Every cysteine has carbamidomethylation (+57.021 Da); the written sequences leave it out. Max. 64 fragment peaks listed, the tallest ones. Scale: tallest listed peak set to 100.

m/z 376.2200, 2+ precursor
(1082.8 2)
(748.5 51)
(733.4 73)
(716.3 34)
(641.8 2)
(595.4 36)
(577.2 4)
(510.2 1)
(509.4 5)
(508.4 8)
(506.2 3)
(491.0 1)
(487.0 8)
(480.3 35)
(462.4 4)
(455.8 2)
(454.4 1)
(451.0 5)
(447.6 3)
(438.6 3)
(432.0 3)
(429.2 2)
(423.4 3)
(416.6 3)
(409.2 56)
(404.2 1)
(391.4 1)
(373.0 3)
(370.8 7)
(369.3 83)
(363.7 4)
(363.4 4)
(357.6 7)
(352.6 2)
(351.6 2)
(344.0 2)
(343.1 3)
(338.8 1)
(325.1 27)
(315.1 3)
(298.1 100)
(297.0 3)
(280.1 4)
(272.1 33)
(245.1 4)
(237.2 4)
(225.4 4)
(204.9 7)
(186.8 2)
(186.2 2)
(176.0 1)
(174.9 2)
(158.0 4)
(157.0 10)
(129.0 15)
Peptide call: GVSVHPR
Conf.: high, 95%
Mods: none | Monoisotopic mass: 750.4137 Da | Cleavages seen: 4 of 6 | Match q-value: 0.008 | Source protein: Quinone interacting membrane bound oxidoreductase, subunit B (qmoB, A0A975BTP3) | Residues: 549-555 | Residues the ladder does not order: G1-V2, P6-R7
Ion assignments:
(1082.8 2) none
(748.5 51) none
(733.4 73) none
(716.3 34) none
(641.8 2) none
(595.4 36) y5
(577.2 4) none
(510.2 1) none
(509.4 5) none
(508.4 8) y4
(506.2 3) none
(491.0 1) none
(487.0 8) none
(480.3 35) b5
(462.4 4) b5-H2O
(455.8 2) none
(454.4 1) none
(451.0 5) none
(447.6 3) none
(438.6 3) none
(432.0 3) none
(429.2 2) none
(423.4 3) none
(416.6 3) none
(409.2 56) y3
(404.2 1) none
(391.4 1) none
(373.0 3) none
(370.8 7) none
(369.3 83) none
(363.7 4) none
(363.4 4) none
(357.6 7) none
(352.6 2) none
(351.6 2) none
(344.0 2) none
(343.1 3) b4
(338.8 1) none
(325.1 27) b4-H2O
(315.1 3) none
(298.1 100) y5^2
(297.0 3) none
(280.1 4) none
(272.1 33) y2
(245.1 4) none
(237.2 4) none
(225.4 4) none
(204.9 7) none
(186.8 2) none
(186.2 2) none
(176.0 1) none
(174.9 2) none
(158.0 4) none
(157.0 10) b2
(129.0 15) a2

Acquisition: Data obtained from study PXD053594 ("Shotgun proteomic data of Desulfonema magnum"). The sample originates from Desulfonema magnum str. Montpellier. Sample details: material: cells; medium: benzoate; extract: whole-cell lysate, in-solution tryptic digest (shotgun). Enzyme used for proteolysis: trypsin. The mass spectrometer used for acquisition was Bruker Daltonics amaZon series. Fragment masses are of low resolution, good to about 0.5 m/z.